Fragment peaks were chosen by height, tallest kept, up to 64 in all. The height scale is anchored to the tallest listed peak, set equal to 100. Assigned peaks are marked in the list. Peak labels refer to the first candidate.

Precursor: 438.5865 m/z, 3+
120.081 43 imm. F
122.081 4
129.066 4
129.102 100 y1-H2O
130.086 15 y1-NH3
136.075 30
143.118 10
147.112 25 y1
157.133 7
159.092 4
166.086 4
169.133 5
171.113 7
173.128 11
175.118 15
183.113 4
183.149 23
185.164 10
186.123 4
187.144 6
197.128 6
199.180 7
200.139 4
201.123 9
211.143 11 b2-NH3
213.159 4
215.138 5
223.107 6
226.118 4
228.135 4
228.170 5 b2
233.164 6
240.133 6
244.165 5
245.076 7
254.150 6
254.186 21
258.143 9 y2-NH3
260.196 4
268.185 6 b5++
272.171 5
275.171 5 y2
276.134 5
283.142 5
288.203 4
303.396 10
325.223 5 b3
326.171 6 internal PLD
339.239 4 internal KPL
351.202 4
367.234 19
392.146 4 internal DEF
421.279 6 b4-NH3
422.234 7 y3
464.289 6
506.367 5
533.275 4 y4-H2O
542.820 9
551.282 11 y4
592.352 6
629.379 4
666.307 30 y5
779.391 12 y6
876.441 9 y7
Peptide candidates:
1. VKPLPLDEFQK [very high]
Modified residues: none
Calculated mass: 1312.7391 Da
Precursor error: -1.1 ppm
Observed mass: 1312.738 Da
Residues whose order the peaks leave open: V1-K2

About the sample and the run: Proteolysis: trypsin. The peptide ions were fragmented by HCD.